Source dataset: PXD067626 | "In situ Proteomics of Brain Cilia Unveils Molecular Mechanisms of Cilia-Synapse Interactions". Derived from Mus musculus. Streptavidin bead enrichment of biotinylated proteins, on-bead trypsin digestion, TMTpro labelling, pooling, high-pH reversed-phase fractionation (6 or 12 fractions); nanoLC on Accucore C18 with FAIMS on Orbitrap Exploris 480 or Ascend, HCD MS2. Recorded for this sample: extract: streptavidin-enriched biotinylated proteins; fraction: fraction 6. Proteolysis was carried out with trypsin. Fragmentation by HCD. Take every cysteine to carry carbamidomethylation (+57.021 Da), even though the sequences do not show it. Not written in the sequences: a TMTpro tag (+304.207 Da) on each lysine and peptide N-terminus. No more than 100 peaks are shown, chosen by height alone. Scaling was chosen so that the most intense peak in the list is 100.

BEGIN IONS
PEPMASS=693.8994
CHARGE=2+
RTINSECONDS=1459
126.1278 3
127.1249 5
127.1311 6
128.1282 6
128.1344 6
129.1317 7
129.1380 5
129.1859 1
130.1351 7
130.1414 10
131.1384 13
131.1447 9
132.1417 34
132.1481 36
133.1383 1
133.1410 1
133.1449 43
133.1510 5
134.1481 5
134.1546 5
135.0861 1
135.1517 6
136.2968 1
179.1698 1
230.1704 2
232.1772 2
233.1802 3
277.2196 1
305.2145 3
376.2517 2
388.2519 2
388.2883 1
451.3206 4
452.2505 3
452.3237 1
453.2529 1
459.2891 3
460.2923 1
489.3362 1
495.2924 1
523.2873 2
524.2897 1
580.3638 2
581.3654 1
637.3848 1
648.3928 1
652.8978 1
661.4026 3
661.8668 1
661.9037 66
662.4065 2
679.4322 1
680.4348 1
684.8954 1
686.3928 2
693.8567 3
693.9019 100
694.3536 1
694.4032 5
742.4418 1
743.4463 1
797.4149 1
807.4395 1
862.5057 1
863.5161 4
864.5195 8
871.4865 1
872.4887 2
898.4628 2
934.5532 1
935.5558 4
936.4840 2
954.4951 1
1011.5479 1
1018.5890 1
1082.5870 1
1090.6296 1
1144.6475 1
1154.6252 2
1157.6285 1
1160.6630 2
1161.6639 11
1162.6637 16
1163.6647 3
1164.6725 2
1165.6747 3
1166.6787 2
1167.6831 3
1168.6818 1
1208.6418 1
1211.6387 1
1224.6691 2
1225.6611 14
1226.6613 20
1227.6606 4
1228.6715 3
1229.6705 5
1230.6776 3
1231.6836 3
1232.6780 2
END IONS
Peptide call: AITCGEK - weak, 50%; else ALCTGEK - weak, 40%
The evidence is split between these peptides.
Precursor neutral mass: 1385.784 Da
Annotated peaks (first sequence): 126.1278 [reporter] | 127.1249 [reporter] | 127.1311 [reporter] | 128.1282 [reporter] | 128.1344 [reporter] | 129.1317 [reporter] | 129.1380 [reporter] | 130.1351 [reporter] | 130.1414 [reporter] | 131.1384 [reporter] | 131.1447 [reporter] | 132.1417 [reporter] | 132.1481 [reporter] | 133.1383 [reporter] | 133.1410 [reporter] | 133.1449 [reporter] | 133.1510 [reporter] | 134.1481 [reporter] | 134.1546 [reporter] | 135.1517 [reporter] | 305.2145 [intact tag] | 376.2517 [b1] | 451.3206 [y1] | 452.3237 [y1 isotope] | 489.3362 [b2] | 580.3638 [y2] | 581.3654 [y2 isotope] | 637.3848 [y3] | 684.8954 [p-H2O^2] | 693.9019 [p^2] | 694.4032 [p^2 isotope] | 797.4149 [y4] | 807.4395 [b5] | 898.4628 [y5] | 936.4840 [b6] | 1011.5479 [y6]